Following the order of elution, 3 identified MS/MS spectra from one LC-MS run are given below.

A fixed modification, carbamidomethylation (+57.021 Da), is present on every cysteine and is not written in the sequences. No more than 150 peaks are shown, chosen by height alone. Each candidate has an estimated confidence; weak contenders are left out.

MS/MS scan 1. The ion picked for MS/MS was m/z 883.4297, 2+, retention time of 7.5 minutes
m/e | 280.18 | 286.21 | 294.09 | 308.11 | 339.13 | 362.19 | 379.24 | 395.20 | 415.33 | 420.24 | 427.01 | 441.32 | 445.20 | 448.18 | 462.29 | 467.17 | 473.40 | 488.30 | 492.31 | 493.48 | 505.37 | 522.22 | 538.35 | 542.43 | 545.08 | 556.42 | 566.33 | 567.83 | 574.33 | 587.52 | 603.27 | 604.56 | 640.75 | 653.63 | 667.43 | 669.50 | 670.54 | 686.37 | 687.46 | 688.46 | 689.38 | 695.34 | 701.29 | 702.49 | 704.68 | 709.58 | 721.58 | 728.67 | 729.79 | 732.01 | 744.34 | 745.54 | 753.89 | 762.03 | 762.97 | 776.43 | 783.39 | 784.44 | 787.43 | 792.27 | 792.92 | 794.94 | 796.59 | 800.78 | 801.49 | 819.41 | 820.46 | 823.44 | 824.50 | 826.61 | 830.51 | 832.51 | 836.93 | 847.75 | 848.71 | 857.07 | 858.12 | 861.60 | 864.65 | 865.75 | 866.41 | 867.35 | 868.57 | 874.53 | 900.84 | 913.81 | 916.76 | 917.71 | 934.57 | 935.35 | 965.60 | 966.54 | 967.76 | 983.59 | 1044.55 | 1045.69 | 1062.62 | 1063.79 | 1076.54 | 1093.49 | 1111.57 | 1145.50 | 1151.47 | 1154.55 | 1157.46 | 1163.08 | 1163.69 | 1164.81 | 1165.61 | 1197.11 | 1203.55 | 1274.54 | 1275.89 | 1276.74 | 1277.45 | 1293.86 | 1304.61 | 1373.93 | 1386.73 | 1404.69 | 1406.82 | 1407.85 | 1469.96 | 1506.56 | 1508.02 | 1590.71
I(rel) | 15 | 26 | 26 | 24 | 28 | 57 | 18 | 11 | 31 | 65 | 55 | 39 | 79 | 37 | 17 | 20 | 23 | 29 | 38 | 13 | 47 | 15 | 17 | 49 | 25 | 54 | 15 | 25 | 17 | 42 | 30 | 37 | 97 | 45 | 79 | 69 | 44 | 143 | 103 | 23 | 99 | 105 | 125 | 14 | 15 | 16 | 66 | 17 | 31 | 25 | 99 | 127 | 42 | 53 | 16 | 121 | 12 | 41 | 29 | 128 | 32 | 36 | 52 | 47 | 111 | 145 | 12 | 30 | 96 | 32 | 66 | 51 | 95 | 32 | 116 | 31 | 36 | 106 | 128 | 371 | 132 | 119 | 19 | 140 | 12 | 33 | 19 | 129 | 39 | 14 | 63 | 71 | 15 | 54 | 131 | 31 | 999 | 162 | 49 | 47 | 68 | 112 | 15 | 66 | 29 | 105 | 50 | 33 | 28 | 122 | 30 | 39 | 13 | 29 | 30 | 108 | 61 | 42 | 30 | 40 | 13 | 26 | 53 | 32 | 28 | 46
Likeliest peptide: MQTNQTPPTYNKTNK
Match probability: 0.98
Alternative assignments: none close
Mass error: -0.9 ppm | Protein: V-type proton ATPase 116 kDa subunit a 1 (Atp6v0a1, P25286) | Taxon: Rattus norvegicus
Fragment matches: y3 (362.19) | y8 (965.60) | y9 (1062.62) | y10 (1163.69) | b5 (603.27) | b7 (801.49) | b11 (1276.74) | b12 (1404.69) | y9-H2O (1044.55) | y11-NH3 (1274.54) | b6-H2O (686.37) | b7-NH3 (784.44) | b12-H2O (1386.73) | b10-NH3 or y10-H2O (1145.50) | p-H2O^2+ (874.53) | y9-H2O M+1 (1045.69) | y9 M+1 (1063.79) | y10 M+1 (1164.81)

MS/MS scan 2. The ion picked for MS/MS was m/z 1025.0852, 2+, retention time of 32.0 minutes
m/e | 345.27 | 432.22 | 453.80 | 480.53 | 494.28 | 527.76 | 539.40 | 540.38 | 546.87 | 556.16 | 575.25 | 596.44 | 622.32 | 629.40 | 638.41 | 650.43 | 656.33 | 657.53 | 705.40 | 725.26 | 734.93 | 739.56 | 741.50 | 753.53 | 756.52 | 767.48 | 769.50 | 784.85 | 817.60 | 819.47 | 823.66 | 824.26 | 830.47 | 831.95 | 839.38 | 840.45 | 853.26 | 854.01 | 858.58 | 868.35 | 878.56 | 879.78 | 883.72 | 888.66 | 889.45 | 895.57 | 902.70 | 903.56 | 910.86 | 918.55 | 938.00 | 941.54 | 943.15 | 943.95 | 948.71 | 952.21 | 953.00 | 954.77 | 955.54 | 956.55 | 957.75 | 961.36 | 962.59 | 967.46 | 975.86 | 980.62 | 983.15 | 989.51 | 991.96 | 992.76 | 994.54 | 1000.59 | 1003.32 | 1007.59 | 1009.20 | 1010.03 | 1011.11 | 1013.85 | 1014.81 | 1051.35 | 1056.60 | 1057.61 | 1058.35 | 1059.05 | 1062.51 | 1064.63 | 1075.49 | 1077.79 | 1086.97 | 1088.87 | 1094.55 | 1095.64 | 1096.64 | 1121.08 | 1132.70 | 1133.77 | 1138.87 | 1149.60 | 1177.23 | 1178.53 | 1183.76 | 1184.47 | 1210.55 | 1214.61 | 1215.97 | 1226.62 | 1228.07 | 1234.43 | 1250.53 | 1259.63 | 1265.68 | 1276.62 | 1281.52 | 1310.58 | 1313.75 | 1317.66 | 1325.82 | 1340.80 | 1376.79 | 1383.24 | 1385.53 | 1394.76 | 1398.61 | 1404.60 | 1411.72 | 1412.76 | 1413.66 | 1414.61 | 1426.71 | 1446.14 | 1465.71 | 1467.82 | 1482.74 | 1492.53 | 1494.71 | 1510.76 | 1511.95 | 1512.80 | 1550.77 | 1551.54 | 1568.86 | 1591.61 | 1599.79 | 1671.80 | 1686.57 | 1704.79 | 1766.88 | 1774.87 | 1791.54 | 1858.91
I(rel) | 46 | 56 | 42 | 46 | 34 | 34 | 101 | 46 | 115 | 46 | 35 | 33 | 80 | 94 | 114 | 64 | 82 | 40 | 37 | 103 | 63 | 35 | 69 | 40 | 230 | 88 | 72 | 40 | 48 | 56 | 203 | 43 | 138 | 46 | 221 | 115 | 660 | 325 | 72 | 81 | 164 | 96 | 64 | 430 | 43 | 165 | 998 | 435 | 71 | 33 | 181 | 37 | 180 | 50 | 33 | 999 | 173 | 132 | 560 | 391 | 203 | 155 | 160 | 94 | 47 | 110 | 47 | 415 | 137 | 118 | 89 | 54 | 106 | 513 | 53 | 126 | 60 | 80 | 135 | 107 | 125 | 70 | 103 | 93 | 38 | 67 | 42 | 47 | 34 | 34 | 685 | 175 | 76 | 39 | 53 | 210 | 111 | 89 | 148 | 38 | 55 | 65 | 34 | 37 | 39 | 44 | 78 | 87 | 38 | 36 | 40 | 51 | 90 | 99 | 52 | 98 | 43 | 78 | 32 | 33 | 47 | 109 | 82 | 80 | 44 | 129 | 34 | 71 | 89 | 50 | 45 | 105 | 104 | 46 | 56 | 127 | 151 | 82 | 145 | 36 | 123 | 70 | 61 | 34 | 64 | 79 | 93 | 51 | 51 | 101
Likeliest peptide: RFGVPVIADGGIQTVGHVVK
Match probability: 0.99
Alternative assignments: none close
Mass error: +1.3 ppm | Protein: Inosine-5'-monophosphate dehydrogenase 1 (Impdh1, D3ZLZ7) | Taxon: Rattus norvegicus
Fragment matches: y3 (345.27) | y7 (739.56) | y9 (980.62) | y11 (1094.55) | b6 (656.33) | b7 (769.50) | b9 (955.54) | b13 (1310.58) | b14 (1411.72) | b15 (1510.76) | b17 (1704.79) | b17^2+ (853.26) | b18^2+ (902.70) | b19^2+ (952.21) | y9-H2O (962.59) | y14-NH3 (1376.79) | b8-NH3 (823.66) | b10-H2O (994.54) | b14-NH3 (1394.76) | b16-NH3 (1550.77) | a4 (432.22) | a7 (741.50) | y5 or b5-H2O (539.40) | y6 or b6-H2O (638.41) | b9 M+1 (956.55) | y11 M+1 (1095.64)

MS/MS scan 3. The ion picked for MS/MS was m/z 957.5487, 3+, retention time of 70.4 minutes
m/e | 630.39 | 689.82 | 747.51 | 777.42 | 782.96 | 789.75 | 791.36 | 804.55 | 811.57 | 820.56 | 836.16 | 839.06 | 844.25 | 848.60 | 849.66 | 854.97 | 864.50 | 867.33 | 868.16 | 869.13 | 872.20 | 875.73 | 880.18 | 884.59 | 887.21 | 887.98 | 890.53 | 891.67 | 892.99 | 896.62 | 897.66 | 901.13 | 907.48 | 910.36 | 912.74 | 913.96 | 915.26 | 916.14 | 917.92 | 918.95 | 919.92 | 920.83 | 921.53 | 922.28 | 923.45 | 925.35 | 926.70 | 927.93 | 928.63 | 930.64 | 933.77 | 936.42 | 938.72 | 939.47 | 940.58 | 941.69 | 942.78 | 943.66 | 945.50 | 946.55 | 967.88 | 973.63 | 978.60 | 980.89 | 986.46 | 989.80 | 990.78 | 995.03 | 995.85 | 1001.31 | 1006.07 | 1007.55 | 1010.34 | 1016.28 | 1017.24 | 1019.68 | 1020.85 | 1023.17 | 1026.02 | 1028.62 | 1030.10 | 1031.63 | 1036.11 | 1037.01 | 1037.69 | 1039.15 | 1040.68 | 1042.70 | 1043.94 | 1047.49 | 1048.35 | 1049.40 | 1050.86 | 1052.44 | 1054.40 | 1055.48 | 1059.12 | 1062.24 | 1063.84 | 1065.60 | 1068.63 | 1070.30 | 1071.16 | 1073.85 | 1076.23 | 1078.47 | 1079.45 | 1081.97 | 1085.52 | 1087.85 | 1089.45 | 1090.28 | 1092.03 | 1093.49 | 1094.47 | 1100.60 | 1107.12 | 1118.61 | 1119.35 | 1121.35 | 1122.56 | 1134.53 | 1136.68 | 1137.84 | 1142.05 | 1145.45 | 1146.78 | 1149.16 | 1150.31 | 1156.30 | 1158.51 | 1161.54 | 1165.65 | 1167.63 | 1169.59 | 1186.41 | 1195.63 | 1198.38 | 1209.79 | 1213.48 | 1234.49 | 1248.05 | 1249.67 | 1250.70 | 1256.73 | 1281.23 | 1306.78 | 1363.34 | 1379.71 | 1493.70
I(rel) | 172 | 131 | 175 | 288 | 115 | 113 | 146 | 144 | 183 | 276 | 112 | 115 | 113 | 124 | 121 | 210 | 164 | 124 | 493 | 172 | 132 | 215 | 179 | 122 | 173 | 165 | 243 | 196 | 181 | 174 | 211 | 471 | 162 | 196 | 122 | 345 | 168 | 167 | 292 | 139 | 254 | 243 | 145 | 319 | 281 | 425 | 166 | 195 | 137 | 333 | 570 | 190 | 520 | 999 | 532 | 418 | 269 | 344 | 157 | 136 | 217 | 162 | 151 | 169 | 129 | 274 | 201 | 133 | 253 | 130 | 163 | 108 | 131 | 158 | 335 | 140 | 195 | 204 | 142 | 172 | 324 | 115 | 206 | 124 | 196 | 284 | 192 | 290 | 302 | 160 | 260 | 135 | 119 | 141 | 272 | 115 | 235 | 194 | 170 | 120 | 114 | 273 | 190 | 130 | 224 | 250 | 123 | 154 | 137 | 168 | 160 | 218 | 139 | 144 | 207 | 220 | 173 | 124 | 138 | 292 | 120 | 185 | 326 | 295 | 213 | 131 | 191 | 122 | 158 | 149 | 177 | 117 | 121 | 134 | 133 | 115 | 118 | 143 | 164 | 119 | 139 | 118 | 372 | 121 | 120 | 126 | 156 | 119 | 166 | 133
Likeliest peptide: LGGPQEEQIKNAIDKLFVLFGAEILK
Match probability: 0.90
Alternative assignments: none close
Mass error: +10.1 ppm | Protein: Transaldolase (Taldo1, Q9EQS0) | Taxon: Rattus norvegicus
Fragment matches: y6 (630.39) | y7 (777.42) | y8 (890.53) | y10 (1136.68) | y21^2+ (1209.79) | y24^3+ (901.13) | b14 (1493.70) | b15^2+ (811.57) | b16^2+ (868.16) | y11 or b23^2+ (1249.67) | y10 M+1 (1137.84)

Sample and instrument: The sample comes from Rattus norvegicus. Sample details: strain: Brown Norway; material: retina. The digest was prepared with trypsin. The instrument in this experiment was LTQ Orbitrap Velos. Fragment tolerance: 0.5 m/z.